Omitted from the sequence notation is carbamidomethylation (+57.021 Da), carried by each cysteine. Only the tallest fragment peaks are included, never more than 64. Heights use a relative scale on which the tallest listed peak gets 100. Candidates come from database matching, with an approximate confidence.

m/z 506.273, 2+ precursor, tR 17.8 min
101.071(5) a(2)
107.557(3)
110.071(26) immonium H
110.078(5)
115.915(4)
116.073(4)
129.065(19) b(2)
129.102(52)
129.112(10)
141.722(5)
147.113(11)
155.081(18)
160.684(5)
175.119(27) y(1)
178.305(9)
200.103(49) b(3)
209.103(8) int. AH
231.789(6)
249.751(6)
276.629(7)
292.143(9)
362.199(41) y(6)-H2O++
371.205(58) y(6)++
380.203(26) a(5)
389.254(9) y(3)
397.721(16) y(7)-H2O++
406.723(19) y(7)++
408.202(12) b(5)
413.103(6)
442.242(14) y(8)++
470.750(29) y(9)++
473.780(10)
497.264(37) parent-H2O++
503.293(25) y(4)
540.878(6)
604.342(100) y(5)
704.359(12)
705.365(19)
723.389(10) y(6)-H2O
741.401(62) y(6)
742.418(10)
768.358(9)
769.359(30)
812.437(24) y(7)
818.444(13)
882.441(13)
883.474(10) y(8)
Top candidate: AGAAHTNTIR 99%
Modified residues: none
Elemental formula: C41H70N16O14
Monoisotopic mass: 1010.5257 Da
Share of listed intensity explained: 69%
Bonds covered: 8 of 9
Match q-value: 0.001

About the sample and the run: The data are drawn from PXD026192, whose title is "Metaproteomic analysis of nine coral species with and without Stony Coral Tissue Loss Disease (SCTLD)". Experimental condition: organism: Colpophyllia natans; material: coral nubbin (tissue with skeleton). Digest: trypsin. MS used: Orbitrap Fusion Lumos.